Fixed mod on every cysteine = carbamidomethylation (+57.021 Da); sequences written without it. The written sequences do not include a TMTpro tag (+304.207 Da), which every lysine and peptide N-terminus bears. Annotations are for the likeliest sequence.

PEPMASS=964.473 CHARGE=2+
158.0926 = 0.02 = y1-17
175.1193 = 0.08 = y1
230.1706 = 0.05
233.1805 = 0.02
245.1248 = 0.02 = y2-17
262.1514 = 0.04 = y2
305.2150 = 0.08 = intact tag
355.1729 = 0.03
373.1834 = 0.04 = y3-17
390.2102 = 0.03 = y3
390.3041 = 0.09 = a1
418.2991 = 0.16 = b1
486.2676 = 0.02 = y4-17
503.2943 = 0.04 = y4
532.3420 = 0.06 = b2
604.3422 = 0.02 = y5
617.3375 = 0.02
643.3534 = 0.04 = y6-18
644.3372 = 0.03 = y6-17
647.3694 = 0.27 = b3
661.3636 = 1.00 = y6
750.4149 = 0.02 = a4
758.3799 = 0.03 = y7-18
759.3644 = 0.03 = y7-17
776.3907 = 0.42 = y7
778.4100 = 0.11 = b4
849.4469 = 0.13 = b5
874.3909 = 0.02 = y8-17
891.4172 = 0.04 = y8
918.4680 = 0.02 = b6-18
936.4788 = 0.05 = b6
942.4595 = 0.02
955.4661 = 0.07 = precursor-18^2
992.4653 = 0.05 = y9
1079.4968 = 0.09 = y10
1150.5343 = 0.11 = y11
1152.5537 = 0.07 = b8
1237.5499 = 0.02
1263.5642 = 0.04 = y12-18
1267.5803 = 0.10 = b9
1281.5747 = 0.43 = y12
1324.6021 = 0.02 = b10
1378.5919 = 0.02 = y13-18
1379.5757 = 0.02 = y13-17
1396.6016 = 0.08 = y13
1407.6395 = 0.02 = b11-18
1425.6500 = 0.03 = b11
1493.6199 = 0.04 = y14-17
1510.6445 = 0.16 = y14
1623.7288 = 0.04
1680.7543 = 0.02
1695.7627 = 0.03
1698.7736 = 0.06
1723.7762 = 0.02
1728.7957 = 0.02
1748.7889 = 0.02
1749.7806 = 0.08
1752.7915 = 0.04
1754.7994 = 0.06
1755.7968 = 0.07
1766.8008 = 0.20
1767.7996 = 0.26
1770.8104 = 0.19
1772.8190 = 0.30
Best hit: LNDMASTDDGTLQSR, probability 0.99
Mods: only the fixed ones
Chemical formula: C71[13C]7H131N21[15N]2O31S
Matched intensity: 73%
Bonds covered: 14 of 14
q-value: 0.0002
Protein: Ran-binding protein 3 (Ranbp3, Q9CT10)
Location: 352-366
Protein's organism: Mus musculus
Measured neutral mass: 1926.931 Da
Residues whose order the peaks leave open: none

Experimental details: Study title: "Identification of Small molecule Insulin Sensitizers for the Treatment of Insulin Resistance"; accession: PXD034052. Organism of origin: Mus musculus. Sample conditions: multiplex: pooled TMTpro-16plex channels of mixed experimental conditions. Digestion protease: trypsin. Tandem mass spectra were obtained on Orbitrap Eclipse by means of HCD fragmentation.